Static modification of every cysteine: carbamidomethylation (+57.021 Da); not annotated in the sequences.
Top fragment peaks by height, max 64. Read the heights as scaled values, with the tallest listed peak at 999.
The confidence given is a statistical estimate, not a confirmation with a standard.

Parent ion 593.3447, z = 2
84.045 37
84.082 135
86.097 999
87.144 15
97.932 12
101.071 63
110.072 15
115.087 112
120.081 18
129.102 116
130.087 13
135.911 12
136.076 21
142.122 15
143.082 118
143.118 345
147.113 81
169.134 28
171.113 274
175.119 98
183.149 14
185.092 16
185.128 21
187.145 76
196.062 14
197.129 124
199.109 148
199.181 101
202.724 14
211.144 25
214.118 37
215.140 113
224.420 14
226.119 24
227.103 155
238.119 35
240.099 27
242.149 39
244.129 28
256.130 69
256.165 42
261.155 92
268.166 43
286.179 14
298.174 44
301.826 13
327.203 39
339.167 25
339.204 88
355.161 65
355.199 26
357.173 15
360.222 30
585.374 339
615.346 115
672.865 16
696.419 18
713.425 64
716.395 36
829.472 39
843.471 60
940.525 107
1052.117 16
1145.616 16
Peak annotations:
- 147.113: y1+
- 261.155: y2+
- 360.222: y3+
- 615.346: y6+
- 716.395: y7+
- 829.472: y8+
- 143.082: b2+
- 256.165: b3+
- 129.102: y1-H2O+
- 130.087: y1-NH3+
- 244.129: y2-NH3+
- 339.204: b4-H2O+
- 115.087: a2+
- 238.119: int(PSA-H2O)
- 256.130: int(PSA)
- 355.199: int(PSAV)
- 84.082: immonium K-NH3
- 86.097: immonium L/I
Peptide call: AALTLTPSAVNK
Confidence: very high
Lower-ranked matches: -
PTMs: none
Formula: C52H92N14O17
Calculated monoisotopic mass: 1184.6765 Da
Error: -1.4 ppm
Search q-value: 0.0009

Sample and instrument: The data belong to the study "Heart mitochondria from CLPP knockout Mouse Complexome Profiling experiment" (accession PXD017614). The sample originates from Mus musculus. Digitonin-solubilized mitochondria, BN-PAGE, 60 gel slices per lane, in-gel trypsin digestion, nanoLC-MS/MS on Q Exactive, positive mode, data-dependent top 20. Conditions of this sample: material: heart mitochondria; extract: digitonin, BN-PAGE gel slices. Peptides were generated by digestion with trypsin. MS instrument: Q Exactive. Multiply charged fragments may be listed at their singly charged m/z, since the data were charge-deconvoluted.